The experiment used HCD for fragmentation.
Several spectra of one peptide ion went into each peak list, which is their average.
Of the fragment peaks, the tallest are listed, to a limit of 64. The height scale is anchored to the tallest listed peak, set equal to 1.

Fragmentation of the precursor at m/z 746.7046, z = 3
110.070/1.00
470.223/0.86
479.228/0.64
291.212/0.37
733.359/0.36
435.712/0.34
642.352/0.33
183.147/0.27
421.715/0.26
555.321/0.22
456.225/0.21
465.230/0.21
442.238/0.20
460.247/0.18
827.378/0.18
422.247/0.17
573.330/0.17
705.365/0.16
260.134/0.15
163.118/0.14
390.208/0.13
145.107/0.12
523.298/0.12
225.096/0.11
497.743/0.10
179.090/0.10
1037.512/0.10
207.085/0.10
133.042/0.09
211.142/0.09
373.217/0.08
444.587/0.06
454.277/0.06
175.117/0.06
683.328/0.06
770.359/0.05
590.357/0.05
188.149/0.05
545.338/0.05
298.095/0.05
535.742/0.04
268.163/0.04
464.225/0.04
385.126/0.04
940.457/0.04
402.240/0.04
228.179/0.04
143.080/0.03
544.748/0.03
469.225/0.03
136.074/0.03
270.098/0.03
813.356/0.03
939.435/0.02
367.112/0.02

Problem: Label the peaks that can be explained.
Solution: 291.212 [y1] | 422.247 [y2] | 523.298 [y3] | 683.328 [y4] | 770.359 [y5] | 827.378 [y6] | 940.457 [y7] | 1037.512 [y8] | 260.134 [b1] | 373.217 [b2] | 460.247 [b3] | 573.330 [b4] | 733.359 [b5] | 435.712 [b6++] | 479.228 [b7++] | 544.748 [b8++] | 442.238 [b3-H2O] | 555.321 [b4-H2O] | 939.435 [b7-H2O] | 470.223 [b7-H2O++] | 535.742 [b8-H2O++] | 545.338 [a4] | 705.365 [a5] | 183.147 [internal-IP-CO] | 207.085 [internal-HS-H2O] | 211.142 [internal-IP] | 225.096 [internal-HS] | 268.163 [internal-PLG] | 270.098 [internal-C[Carbamidomethyl]H-CO] | 298.095 [internal-C[Carbamidomethyl]H] | 367.112 [internal-C[Carbamidomethyl]HS-H2O] | 385.126 [internal-C[Carbamidomethyl]HS] | 469.225 [internal-HSMI] | 110.070 [imm H] | 133.042 [imm C(cam)] | 145.107 [tag ion]

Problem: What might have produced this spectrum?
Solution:
  [iTRAQ4plex]-DLSLC[Carbamidomethyl]HSMIPLGSC[Carbamidomethyl]TMK[iTRAQ4plex] (99%)

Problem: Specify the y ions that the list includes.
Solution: y1, y2, y3, y4, y5, y6, y7 and y8.

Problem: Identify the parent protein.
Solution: Glycine dehydrogenase (decarboxylating) 1, mitochondrial (GLDP1, Q94B78), residues 565 to 581 (not unique: other genes encoding it, 1).

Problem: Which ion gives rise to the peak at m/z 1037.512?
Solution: The peak at m/z 1037.512 is y8: the last 8 residues (PLGSCTMK), charge 1+.

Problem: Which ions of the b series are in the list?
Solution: b1, b2, b3, b4, b5, b6, b7 and b8.